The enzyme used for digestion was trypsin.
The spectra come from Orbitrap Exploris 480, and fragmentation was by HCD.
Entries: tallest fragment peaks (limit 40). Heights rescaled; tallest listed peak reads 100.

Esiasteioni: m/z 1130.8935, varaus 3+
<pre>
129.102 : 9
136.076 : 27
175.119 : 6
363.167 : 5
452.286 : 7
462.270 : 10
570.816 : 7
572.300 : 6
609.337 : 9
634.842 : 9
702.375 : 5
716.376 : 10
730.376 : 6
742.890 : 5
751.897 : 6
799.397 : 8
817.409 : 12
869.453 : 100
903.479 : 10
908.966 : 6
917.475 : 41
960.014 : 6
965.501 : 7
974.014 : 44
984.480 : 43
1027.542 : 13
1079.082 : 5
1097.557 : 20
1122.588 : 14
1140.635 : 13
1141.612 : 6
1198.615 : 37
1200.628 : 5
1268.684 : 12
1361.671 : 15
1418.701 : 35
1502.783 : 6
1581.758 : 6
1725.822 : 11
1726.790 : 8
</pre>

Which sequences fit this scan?
NTKLDGTSPLLQYAYGSYGYTIDPYFSTVR
ID confidence: secure

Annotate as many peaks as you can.
* 136.076 = immonium Y
* 175.119 = y1+
* 363.167 = int(QYA)
* 452.286 = int(PLLQ)
* 462.270 = y4+
* 570.816 = b11++
* 572.300 = b5+
* 609.337 = y5+
* 634.842 = b12++
* 702.375 = a7+
* 716.376 = b13++
* 730.376 = b7+
* 742.890 = b14-H2O++
* 751.897 = b14++
* 799.397 = b8-H2O+
* 817.409 = b8+
* 869.453 = y7+
* 984.480 = y8+
* 1027.542 = b10+
* 1097.557 = y9+
* 1140.635 = b11+
* 1198.615 = y10+
* 1268.684 = b12+
* 1361.671 = y11+
* 1418.701 = y12+
* 1502.783 = b14+
* 1581.758 = y13+
* 1725.822 = y15+

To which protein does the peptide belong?
Proline-specific endopeptidase (Celly_2720, F0RAH4, Cellulophaga lytica), residues 469 to 498.

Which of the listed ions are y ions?
y1, y4, y5, y7, y8, y9, y10, y11, y12, y13 and y15.

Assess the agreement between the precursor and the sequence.
The calculated value is m/z 1130.8891, and the resulting error is +3.9 ppm.